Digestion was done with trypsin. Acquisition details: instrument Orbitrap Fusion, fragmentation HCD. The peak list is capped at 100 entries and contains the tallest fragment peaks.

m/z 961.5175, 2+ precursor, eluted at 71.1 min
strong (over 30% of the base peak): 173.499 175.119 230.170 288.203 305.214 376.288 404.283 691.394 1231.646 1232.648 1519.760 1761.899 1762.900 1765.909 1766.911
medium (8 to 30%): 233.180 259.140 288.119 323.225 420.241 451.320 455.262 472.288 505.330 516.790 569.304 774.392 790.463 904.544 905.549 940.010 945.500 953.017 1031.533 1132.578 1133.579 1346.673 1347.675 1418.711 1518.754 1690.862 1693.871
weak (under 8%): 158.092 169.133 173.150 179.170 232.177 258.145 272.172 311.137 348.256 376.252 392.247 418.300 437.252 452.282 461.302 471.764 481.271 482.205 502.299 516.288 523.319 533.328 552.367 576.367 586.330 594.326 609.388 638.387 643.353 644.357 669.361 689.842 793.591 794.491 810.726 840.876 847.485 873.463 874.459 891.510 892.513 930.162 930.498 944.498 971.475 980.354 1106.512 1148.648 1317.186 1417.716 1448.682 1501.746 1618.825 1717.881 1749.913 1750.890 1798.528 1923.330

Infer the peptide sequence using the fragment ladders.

The precursor has m/z 961.5175 and charge 2+, which gives a neutral mass of 1921.020 Da.

y ladder from the C-terminus, baseline water + proton = 19.018:
y1 175.119: +156.101 = R
y? 472.288: +297.169 = a gap, not read here
y? 586.330: +114.042 = N
y? 643.353: +57.023 = G
y? 774.392: +131.039 = M
y? 873.463: +99.071 = V
y? 944.498: +71.035 = A
y? 1031.533: +87.035 = S
y? 1132.578: +101.045 = T
y? 1231.646: +99.068 = V
y? 1346.673: +115.027 = D
y? 1417.716: +71.043 = A
y? 1518.754: +101.038 = T
From the final y ion to the whole peptide (MH+): 403.27 = V with the terminal +304.21

b ions: N-terminus first, starting mass one proton (1.007):
b1 404.283: +403.276 = V with the terminal +304.21
b2 505.330: +101.047 = T
b3 576.367: +71.037 = A
b4 691.394: +115.027 = D
b5 790.463: +99.069 = V
b6 891.510: +101.047 = T
b? 1148.648: +257.138 = a gap that may be R + T (this step gives no order)

These steps get as far as (tmtpro)-VTADVTSAVMGN<297.169>R, leaving the gaps open.

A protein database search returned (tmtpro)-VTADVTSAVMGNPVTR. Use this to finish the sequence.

PVT weighs 297.169, for the gap of 297.169.
Peptide mass: 1921.026 Da (calculated).

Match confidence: 99%
Fragment matches: y1 175.119 | y4 472.288 | y5 586.330 | y6 643.353 | y7 774.392 | y8 873.463 | y9 944.498 | y10 1031.533 | y11 1132.578 | y12 1231.646 | y13 1346.673 | y14 1417.716 | y15 1518.754 | b1 404.283 | b2 505.330 | b3 576.367 | b4 691.394 | b5 790.463 | b6 891.510 | b9 1148.648 | y1-NH3 158.092 | y2-NH3 259.140 | y4-NH3 455.262 | y5-NH3 569.304 | a1 376.288 | SAV internal 258.145 | TAD internal 288.119 | whole tag 305.214 | y14 isotope 1418.711